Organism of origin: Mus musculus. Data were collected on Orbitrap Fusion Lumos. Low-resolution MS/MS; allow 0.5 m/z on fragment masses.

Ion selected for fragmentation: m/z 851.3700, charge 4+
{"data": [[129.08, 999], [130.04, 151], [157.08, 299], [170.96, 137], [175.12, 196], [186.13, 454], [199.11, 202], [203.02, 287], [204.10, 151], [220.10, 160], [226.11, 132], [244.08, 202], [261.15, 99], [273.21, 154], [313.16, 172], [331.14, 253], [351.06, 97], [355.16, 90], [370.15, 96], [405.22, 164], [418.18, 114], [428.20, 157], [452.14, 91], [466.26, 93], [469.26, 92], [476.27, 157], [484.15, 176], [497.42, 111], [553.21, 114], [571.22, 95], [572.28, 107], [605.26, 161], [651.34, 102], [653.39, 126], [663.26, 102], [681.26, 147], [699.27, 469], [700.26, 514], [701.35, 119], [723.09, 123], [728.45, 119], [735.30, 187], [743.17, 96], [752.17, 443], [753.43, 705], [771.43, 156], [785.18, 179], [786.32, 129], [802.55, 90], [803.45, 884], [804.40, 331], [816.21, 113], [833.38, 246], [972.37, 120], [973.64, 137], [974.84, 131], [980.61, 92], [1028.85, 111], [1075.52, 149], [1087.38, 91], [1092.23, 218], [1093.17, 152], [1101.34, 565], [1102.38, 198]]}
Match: SDQSSTEDS[Phospho]GKPTGGNSGKPTGGDSGKPTEAGSNK
Conf.: 40%
Runners-up: SDQSSTEDSGKPT[Phospho]GGNSGKPTGGDSGKPTEAGSNK (20%); SDQSSTEDSGKPTGGNS[Phospho]GKPTGGDSGKPTEAGSNK (20%); SDQSST[Phospho]EDSGKPTGGNSGKPTGGDSGKPTEAGSNK (10%)
Organism: Mus musculus | Measured neutral mass: 3401.451 Da
Assigned peaks, taking the likeliest candidate:
129.08	y1-H2O
175.12	a2
261.15	y2
313.16	b3-H2O
331.14	b3
405.22	y4
418.18	b4
466.26	y9^2
476.27	y5
605.26	y6
700.26	b21^3
735.30	b7
752.17	y16^2
803.45	y8
804.40	y8 13C
816.21	y17^2
973.64	y21^2
1075.52	y11
1101.34	y24^2